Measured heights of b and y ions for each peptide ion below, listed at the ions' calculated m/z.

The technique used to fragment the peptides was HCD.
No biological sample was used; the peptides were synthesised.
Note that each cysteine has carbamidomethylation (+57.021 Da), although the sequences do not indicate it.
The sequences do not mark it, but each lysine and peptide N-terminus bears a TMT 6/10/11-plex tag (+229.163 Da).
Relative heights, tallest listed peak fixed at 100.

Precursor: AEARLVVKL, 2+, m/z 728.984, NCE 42
301.207 69 b1
329.198 14 b4(2+)
385.740 6 b5(2+)
430.250 86 b2
478.845 10 y6(2+)
489.360 81 y2
501.287 33 b3
514.363 100 y7(2+)
588.428 68 y3
657.388 59 b4
663.437 29 b8(2+)
687.497 51 y4
770.472 15 b5
800.581 36 y5
968.609 23 b7
1027.719 18 y7
1156.761 8 y8

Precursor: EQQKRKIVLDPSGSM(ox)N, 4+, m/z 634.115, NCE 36
133.061 18 y1
280.096 7 y2
367.128 1 y3
564.848 4 b5(2+)
566.705 2 b8(3+)
604.399 3 b9(3+)
608.234 3 y6
642.742 100 b10(3+)
675.093 2 b11(3+)
704.103 6 b12(3+)
723.110 15 b13(3+)
752.121 11 b14(3+)
801.133 1 b15(3+)
963.609 3 b10(2+)

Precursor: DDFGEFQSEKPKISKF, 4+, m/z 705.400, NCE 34
166.086 3 y1
345.197 42 b1
460.224 86 b2
512.348 47 y7(3+)
523.344 10 y2
540.863 5 y5(2+)
555.362 12 y8(3+)
584.373 22 y9(3+)
589.389 100 y6(2+)
607.292 20 b3
610.376 31 y3
627.059 16 y10(3+)
676.082 44 y11(3+)
699.380 27 b12(3+)
719.096 7 y12(3+)
723.460 17 y4
737.075 13 b13(3+)
738.103 17 y13(3+)
768.018 26 y7(2+)
787.126 35 y14(3+)
793.357 90 b5
821.412 50 b10(2+)
825.468 21 y15(3+)
832.539 12 y8(2+)
876.055 44 y9(2+)
940.085 16 y10(2+)
1013.619 8 y11(2+)
1068.484 13 b7
1177.771 15 y6
1284.558 8 b9

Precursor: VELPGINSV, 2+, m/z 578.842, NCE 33
118.086 5 y1
205.118 31 y2
319.161 10 y3
329.239 5 b1
458.281 26 b2
571.365 94 b3
586.320 8 y6
668.418 2 b4
725.440 100 b5
838.524 65 b6
952.567 21 b7
1039.599 1 b8

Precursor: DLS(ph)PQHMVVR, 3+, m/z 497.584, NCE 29
175.119 34 y1
274.187 7 y2
321.181 100 y5(2+)
345.197 20 b1
373.256 38 y3
433.737 53 y7(2+)
458.281 10 b2
494.229 20 b6(2+)
504.296 98 y4
559.749 5 b7(2+)
609.283 4 b8(2+)
641.355 82 y5
658.817 2 b9(2+)
769.414 8 y6
850.391 9 b5

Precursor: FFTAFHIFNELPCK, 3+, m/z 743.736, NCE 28
317.183 9 y3(2+)
373.725 2 y4(2+)
376.276 6 y1
490.763 55 b6(2+)
536.306 4 y2
547.305 32 b7(2+)
620.839 14 b8(2+)
625.355 1 b3
633.359 100 y3
677.861 13 b9(2+)
693.874 1 y9(2+)
696.392 5 b4
742.382 57 b10(2+)
746.443 17 y4
798.924 34 b11(2+)
843.460 14 b5
875.486 6 y5
980.519 4 b6
989.529 7 y6
1093.603 2 b7
1136.597 9 y7
1249.681 1 y8

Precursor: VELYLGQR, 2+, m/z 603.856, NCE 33
175.119 78 y1
303.178 5 y2
329.239 42 b1
360.199 13 y3
458.281 58 b2
473.283 11 y4
571.365 67 b3
636.346 19 y5
734.429 100 b4
749.430 37 y6
847.513 42 b5
878.473 44 y7
904.534 28 b6
1032.593 16 b7

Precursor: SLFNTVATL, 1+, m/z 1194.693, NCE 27
317.202 6 b1
430.286 18 b2
577.355 29 b3
618.346 1 y6
691.398 26 b4
792.445 53 b5
891.514 100 b6
962.551 82 b7
1063.599 59 b8

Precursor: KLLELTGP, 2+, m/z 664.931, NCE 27
116.071 8 y1
173.092 11 y2
274.140 10 y3
387.224 2 y4
471.823 21 b4(2+)
516.266 1 y5
528.365 41 b5(2+)
578.889 100 b6(2+)
587.428 3 b1
607.400 86 b7(2+)
700.512 2 b2
813.596 3 b3
942.639 5 b4
1055.723 7 b5
1156.771 5 b6
1213.792 1 b7

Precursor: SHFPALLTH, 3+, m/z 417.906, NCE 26
156.077 20 y1
227.634 12 b2(2+)
257.124 15 y2
301.168 8 b3(2+)
317.202 7 b1
326.195 35 y6(2+)
349.695 2 b4(2+)
370.208 7 y3
385.213 13 b5(2+)
399.729 2 y7(2+)
441.755 7 b6(2+)
454.261 100 b2
483.293 11 y4
554.330 16 y5
601.330 30 b3
651.382 31 y6
769.419 1 b5
882.503 1 b6